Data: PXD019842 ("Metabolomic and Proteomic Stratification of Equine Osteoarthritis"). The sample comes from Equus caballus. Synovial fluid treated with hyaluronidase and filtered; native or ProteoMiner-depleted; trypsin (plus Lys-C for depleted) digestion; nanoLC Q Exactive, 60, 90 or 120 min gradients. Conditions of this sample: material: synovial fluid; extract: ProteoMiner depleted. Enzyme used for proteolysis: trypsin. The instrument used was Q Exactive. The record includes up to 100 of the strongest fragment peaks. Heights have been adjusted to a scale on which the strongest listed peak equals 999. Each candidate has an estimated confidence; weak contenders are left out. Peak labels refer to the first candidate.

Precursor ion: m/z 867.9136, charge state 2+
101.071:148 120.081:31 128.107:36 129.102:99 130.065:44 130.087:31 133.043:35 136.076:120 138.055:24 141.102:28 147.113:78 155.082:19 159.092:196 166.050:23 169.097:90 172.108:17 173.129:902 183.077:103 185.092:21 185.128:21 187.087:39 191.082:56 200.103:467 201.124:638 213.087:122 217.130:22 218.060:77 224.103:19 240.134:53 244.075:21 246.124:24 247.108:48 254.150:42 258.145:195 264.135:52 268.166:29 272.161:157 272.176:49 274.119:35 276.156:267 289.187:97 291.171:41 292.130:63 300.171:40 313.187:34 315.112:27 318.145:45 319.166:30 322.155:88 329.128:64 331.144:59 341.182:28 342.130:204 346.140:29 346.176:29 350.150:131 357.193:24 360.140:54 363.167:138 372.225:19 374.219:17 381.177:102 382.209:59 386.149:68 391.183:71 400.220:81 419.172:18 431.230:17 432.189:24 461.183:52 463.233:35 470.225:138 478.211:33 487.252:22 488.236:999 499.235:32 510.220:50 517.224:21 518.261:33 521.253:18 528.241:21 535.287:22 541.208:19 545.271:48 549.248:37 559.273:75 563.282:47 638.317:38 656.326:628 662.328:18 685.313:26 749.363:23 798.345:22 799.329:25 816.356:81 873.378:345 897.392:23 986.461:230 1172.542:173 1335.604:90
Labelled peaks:
147.113 y1+ +K
276.156 y2+ +E
391.183 y3+ +D
488.236 y4+ +P
559.273 y5+ +A
656.326 y6+ +P
816.356 y7+ +C(+57.02)
873.378 y8+ +G
986.461 y9+ +L
1172.542 y10+ +W
1335.604 y11+ +Y
201.124 b2+ +SI
272.161 b3+ +A
400.220 b4+ +Q
563.282 b5+ +Y
749.363 b6+ +W
129.102 y1-H2O+
130.087 y1-NH3+
258.145 y2-H2O+
470.225 y4-H2O+
638.317 y6-H2O+
798.345 y7-H2O+
799.329 y7-NH3+
254.150 b3-H2O+
382.209 b4-H2O+
545.271 b5-H2O+
173.129 a2+
372.225 a4+
535.287 a5+
141.102 PA-CO internal
169.097 PA internal
172.108 AQ-CO internal
185.092 PD-CO internal
185.128 IA internal
200.103 AQ internal
213.087 PD internal
218.060 GC(+57.02) internal
264.135 QY-CO internal
272.176 WL-CO internal
292.130 QY internal
300.171 WL internal
313.187 IAQ internal
315.112 GC(+57.02)P internal
322.155 YW-CO internal
329.128 C(+57.02)PA internal
331.144 LGC(+57.02) internal
342.130 PDE internal
350.150 YW internal
357.193 WLG internal
363.167 AQY internal
381.177 PAPD internal
386.149 GC(+57.02)PA internal
463.233 YWL internal
478.211 QYW internal
510.220 PAPDE internal
517.224 WLGC(+57.02) internal
549.248 AQYW internal
101.071 imm. Q
133.043 imm. C(cam)
136.076 imm. Y
159.092 imm. W
Likeliest peptide: SIAQYWLGC(+57.02)PAPDEK
Estimated probability: 99%
Modified residues: carbamidomethylation on C9
Calculated monoisotopic mass: 1733.8083 Da
Mass error: +2.5 ppm
Matched intensity: 86%
Backbone bonds with an ion: 13 of 14
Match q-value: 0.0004
Precursor neutral mass: 1733.813 Da